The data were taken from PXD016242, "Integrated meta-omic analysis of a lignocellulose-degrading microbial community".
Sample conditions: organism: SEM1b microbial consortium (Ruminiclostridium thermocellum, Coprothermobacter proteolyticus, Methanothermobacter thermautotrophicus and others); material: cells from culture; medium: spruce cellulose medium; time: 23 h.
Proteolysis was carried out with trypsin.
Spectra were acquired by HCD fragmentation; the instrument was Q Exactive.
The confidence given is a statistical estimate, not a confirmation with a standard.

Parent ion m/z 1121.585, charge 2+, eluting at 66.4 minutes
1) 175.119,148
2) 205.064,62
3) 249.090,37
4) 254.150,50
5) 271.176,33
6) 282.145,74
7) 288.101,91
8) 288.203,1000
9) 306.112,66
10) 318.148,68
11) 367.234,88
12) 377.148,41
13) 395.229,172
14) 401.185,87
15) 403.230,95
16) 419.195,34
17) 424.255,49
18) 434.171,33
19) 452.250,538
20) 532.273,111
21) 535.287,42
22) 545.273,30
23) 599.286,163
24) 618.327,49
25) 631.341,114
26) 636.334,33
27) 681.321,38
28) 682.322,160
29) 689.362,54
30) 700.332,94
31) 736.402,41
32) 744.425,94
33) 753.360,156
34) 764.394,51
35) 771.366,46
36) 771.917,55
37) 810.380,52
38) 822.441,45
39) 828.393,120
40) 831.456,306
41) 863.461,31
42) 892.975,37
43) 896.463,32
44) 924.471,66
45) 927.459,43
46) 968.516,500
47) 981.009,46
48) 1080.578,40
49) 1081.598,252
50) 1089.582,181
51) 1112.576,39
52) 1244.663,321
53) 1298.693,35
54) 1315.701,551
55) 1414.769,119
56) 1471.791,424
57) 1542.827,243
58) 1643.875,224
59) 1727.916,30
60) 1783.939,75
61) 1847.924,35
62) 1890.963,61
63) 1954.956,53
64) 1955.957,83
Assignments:
ion	m/z
y1	175.119
y2	288.203
y3	403.230
y4	532.273
y5	631.341
y6	744.425
y7	831.456
y8	968.516
y9	1081.598
y10	1244.663
y11	1315.701
y12	1414.769
y13	1471.791
y13^2+	736.402
y14	1542.827
y14^2+	771.917
y15	1643.875
y15^2+	822.441
y17	1847.924
y17^2+	924.471
y18^2+	981.009
b3	282.145
b4	395.229
b5	452.250
b6	599.286
b7	700.332
b8	771.366
b9	828.393
b10	927.459
b19	1954.956
y2-NH3	271.176
y17-CH4SO	1783.939
b6-CH4SO	535.287
b7-CH4SO	636.334
b7-H2O	682.322
b8-H2O	753.360
b9-CH4SO	764.394
b9-H2O	810.380
b10-CH4SO	863.461
b19-CH4SO	1890.963
a3	254.150
a4	367.234
a5	424.255
parent-CH4SO^2+	1089.582
parent-H2O^2+	1112.576
int. GM(+15.99)	205.064
int. M(+15.99)T	249.090
int. GM(+15.99)T-H2O	288.101
int. GM(+15.99)T	306.112
int. LGM(+15.99)	318.148
int. GM(+15.99)TA	377.148
int. LGM(+15.99)T	419.195
b19 M+1	1955.957
Proposed peptide: (-17.03)-QAVLGM(+15.99)TAGVAYIHSLVEDLR (0.99)
Explained intensity: 94%
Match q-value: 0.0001
Order taken from the database: Q1-V3